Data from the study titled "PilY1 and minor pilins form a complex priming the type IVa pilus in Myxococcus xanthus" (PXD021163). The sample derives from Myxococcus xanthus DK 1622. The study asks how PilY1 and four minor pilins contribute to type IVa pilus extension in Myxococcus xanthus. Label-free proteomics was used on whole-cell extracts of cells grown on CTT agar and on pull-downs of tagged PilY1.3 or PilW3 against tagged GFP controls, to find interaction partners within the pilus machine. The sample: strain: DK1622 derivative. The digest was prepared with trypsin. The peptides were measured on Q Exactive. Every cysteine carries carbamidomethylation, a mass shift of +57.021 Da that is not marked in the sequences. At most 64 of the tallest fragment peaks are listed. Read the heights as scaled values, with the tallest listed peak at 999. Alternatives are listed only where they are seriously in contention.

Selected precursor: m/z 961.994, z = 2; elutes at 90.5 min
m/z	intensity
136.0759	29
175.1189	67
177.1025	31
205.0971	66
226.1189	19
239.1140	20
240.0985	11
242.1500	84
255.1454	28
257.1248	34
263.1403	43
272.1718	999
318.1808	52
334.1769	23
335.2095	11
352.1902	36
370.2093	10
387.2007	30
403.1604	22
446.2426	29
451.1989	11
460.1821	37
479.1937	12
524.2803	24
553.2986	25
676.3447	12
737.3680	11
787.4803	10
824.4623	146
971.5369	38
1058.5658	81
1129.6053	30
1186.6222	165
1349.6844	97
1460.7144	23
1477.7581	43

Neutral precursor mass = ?
It is 1921.973 Da, since (m/z − 1.00728) × 2 gives that value.

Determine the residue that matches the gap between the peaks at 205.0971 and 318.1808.
Peak-to-peak difference 113.0837; matches leucine or isoleucine (L/I), residue mass 113.0841.

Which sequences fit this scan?
GFLQQYGASFPQLVDPR, 0.99

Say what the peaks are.
- 136.0759: immonium Y
- 175.1189: y1
- 177.1025: a2
- 205.0971: b2
- 226.1189: internal PQ
- 242.1500: internal LQ
- 255.1454: y2-NH3
- 257.1248: internal QQ
- 272.1718: y2
- 318.1808: b3
- 370.2093: internal LQQ
- 387.2007: y3
- 446.2426: b4
- 553.2986: internal PQLVD
- 737.3680: b6
- 824.4623: y7
- 971.5369: y8
- 1058.5658: y9
- 1129.6053: y10
- 1186.6222: y11
- 1349.6844: y12
- 1460.7144: y13-NH3
- 1477.7581: y13

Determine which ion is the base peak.
Peak at m/z 272.1718, assigned y2: the last 2 residues (PR), charge 1+.

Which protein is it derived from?
Thiol:disulfide interchange protein DsbE (dsbE, Q1D7C2), residues 111 to 127.